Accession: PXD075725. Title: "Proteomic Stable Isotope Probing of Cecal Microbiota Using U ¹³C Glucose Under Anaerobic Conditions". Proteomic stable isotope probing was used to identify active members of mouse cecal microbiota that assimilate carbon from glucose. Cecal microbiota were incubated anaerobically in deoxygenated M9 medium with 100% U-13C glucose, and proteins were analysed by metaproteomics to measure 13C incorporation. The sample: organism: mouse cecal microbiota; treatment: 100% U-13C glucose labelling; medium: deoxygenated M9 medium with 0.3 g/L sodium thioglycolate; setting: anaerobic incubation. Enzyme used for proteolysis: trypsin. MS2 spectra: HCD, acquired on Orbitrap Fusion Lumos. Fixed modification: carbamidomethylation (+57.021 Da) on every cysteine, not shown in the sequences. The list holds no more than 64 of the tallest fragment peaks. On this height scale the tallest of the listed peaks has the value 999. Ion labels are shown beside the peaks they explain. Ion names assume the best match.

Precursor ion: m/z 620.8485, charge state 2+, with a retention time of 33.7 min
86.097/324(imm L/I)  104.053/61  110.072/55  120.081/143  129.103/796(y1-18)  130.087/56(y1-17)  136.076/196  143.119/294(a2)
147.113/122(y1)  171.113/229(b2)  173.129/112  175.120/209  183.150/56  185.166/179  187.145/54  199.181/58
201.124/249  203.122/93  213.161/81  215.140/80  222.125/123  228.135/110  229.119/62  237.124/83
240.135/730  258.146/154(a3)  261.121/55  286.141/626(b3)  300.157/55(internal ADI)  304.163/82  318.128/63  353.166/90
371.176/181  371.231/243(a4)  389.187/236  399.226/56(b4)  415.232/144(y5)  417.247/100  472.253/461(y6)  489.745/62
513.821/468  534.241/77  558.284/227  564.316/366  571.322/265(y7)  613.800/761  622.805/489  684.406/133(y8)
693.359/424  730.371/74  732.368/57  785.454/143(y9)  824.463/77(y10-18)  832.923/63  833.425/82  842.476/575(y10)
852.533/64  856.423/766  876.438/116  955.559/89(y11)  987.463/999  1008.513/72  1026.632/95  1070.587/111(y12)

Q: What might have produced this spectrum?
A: VADIGTLVGPGGGK [99%]

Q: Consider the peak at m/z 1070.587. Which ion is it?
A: It is y12 at m/z 1070.587: the last 12 residues (DIGTLVGPGGGK), charge 1+.

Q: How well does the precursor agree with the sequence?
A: The calculated value is m/z 620.8484, and the resulting error is +0.1 ppm.

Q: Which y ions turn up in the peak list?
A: y1, y5, y6, y7, y8, y9, y10, y11 and y12.